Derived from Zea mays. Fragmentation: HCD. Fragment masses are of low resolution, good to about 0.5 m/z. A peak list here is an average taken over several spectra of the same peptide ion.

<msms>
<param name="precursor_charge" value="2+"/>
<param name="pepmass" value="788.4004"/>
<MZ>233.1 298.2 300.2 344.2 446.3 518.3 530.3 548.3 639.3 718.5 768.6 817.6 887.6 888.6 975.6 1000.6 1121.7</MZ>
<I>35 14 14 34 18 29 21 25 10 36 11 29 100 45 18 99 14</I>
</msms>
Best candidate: MTEDVLAVSISPEGK (60%)
Peak labels: b2+ (233.1), b3-H2O+ (344.2), a5+ (548.3), y9+ (887.6), y9+ isotope (888.6), y10+ (1000.6)